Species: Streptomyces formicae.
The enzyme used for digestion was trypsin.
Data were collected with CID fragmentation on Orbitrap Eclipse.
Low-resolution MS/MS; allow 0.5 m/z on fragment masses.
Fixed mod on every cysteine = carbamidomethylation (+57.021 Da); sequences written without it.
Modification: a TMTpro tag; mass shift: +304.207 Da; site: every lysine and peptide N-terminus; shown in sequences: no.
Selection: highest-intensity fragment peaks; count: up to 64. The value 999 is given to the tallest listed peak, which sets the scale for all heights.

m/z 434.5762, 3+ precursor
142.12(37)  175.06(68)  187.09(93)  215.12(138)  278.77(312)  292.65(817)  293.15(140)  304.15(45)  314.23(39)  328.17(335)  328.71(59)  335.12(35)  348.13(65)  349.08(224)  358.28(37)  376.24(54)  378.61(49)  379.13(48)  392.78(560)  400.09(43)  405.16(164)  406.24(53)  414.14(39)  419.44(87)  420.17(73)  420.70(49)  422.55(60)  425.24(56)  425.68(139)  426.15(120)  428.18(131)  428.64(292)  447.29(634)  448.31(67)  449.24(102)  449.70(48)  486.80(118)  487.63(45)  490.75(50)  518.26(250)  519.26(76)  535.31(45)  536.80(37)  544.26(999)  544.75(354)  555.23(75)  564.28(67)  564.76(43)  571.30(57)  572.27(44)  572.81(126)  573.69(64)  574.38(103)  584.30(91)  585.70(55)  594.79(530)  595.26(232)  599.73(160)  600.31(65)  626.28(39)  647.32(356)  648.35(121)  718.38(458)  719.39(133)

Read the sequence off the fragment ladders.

The precursor has m/z 434.5762 and charge 3+, which gives a neutral mass of 1300.707 Da.

Take water plus a proton (19.018) as the start and read the y series from the C-terminus:
y1 175.06: +156.04 = R
y2 304.15: +129.09 = E
y3 405.16: +101.01 = T
y4 518.26: +113.10 = L/I
y5 647.32: +129.06 = E
y6 718.38: +71.06 = A
Final y -> MH+: 583.33 = a gap of unknown composition

b series, reading in from the N-terminus, initial value a proton (1.007):
b1 376.24: +375.23 = A with the terminal +304.21
b2 447.29: +71.05 = A
b3 584.30: +137.01 = H

AAHAELTER is the matched peptide, and its calculated mass is 1300.706 Da. Note that the steps do not separate L from I.

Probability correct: 0.99
Fragment matches:
175.06	y1
292.65	b3(2+)
304.15	y2
328.17	b4(2+)
376.24	b1
392.78	b5(2+)
405.16	y3
406.24	y3 13C
428.18	y7(2+)
447.29	b2
448.31	b2 13C
449.24	b6(2+)
518.26	y4
519.26	y4 13C
564.28	b8(2+)
584.30	b3
647.32	y5
648.35	y5 13C
718.38	y6
719.39	y6 13C